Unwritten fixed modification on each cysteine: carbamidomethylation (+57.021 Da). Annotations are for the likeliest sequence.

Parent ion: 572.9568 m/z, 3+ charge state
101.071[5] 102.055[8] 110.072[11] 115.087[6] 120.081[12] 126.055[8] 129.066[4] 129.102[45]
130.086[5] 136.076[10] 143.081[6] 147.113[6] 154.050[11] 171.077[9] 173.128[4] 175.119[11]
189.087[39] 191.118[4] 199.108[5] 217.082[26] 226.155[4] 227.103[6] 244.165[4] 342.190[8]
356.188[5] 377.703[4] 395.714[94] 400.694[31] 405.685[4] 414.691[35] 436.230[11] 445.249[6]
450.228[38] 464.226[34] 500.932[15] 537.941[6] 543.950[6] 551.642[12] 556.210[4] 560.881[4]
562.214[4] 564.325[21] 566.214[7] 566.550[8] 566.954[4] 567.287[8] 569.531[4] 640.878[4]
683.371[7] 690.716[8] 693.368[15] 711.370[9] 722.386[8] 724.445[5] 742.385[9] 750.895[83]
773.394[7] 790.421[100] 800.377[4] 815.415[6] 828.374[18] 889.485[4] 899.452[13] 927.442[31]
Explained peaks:
102.055 → E immonium
110.072 → H immonium
120.081 → F immonium
175.119 → y1
189.087 → a2
199.108 → internal PE-CO
217.082 → b2
227.103 → internal PE
395.714 → y6(2+)
405.685 → b8-H2O(2+)
414.691 → b8(2+)
436.230 → y3
445.249 → y7(2+)
464.226 → b9(2+)
500.932 → y13(3+)
543.950 → y14(3+)
564.325 → y4
566.954 → precursor-H2O(3+)
567.287 → precursor-NH3(3+)
693.368 → y5
722.386 → y12(2+)
742.385 → y13-NH3(2+)
750.895 → y13(2+)
773.394 → y6-NH3
790.421 → y6
800.377 → a8
815.415 → y14(2+)
828.374 → b8
889.485 → y7
899.452 → a9
927.442 → b9
Possible identities:
#1 SEGGHRGFVPEKNFR - 0.99
Formula: C75H113N25O22
Calculated monoisotopic mass: 1715.8492 Da
Error: -0.4 ppm
Intensity explained: 69%
Bonds covered: 9 of 14
Source protein: Thyroid hormone receptor-associated protein 3 (THRAP3, Q9Y2W1)
Species: Homo sapiens
Neutral mass: 1715.849 Da

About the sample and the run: organism=Homo sapiens. Recorded for this sample: strain: K562; material: nuclear fraction; extract: total protein; method: nanoLC-MS/MS Q Exactive Plus, data-dependent; fraction: unfractionated. The proteins had been digested by trypsin. Dissociation method: HCD.